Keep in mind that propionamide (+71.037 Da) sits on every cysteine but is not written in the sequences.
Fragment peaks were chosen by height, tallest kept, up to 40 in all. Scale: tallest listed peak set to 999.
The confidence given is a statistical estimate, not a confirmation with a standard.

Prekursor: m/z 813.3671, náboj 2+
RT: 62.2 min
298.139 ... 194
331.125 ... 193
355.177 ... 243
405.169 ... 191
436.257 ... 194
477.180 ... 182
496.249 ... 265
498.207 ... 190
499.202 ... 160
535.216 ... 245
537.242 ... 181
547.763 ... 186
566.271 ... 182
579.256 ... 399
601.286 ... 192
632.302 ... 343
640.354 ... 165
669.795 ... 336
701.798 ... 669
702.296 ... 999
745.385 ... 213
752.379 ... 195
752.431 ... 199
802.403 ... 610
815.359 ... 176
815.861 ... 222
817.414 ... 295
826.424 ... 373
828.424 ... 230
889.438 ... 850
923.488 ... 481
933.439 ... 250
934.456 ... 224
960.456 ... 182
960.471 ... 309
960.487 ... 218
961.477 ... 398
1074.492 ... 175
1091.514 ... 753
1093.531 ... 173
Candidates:
#1 SDFGQMASGLNIDDR, 0.99
Mods: none | Chemical formula: C66H104N20O26S | Precursor mass error: +2.8 ppm | Matched intensity: 32% | Bonds covered: 7 of 14 | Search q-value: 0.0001 | From protein: Microtubule-associated protein 2 (MAP2, P11137) | Residues: 1051-1065
Annotated peaks: 405.169 is y3 +DDR, 632.302 is y5 +NI, 745.385 is y6 +L, 802.403 is y7 +G, 889.438 is y8 +S, 960.471 is y9 +A, 1091.514 is y10 +M, 535.216 is b5, 1074.492 is y10-NH3, 601.286 is y11-H2O^2+

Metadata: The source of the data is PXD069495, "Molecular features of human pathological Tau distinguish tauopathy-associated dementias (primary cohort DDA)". The sample was taken from Homo sapiens. Recorded for this sample: material: cerebral cortex; clinical group: Alzheimer disease; extract: sarkosyl-insoluble fraction. Peptides were generated by digestion with trypsin. Instrument of acquisition: timsTOF Pro.